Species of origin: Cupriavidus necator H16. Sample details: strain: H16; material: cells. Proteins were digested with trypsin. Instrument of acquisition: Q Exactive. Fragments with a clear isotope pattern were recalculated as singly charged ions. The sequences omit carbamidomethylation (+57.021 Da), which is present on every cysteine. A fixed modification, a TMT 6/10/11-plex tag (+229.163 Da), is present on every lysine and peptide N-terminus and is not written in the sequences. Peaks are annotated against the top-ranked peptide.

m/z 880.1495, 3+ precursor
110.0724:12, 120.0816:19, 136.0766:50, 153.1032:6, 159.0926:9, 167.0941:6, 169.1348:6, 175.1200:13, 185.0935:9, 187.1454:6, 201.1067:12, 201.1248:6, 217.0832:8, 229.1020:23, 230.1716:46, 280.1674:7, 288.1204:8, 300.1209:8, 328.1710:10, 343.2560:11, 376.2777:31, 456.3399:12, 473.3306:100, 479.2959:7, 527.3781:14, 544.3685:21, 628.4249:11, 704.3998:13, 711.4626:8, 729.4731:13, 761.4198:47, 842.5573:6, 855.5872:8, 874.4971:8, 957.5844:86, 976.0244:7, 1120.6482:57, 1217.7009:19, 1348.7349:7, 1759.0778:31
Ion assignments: y1 at 376.2777, y2 at 473.3306, y3 at 544.3685, y4 at 704.3998, y5 at 761.4198, y6 at 874.4971, b1 at 343.2560, b2 at 456.3399, b3 at 527.3781, b4 at 628.4249, b5 at 729.4731, b6 at 842.5573, b7 at 957.5844, b8 at 1120.6482, b9 at 1217.7009, b10 at 1348.7349, b5-H2O at 711.4626, int. PM-CO at 201.1067, int. VT at 201.1248, int. TD at 217.0832, int. PM at 229.1020, int. PMV at 328.1710, immonium Y at 136.0766, intact tag at 230.1716
Peptide: ILATTLDYPMVTDTLGCAPK
Chance of being right: 99%
Other possibilities: none
Mods: only the fixed ones
Formula: C112[13C]8H198N24[15N]2O35S2
Precursor mass error: +3.9 ppm
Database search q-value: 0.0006
Organism: Cupriavidus necator
Precursor neutral mass: 2637.427 Da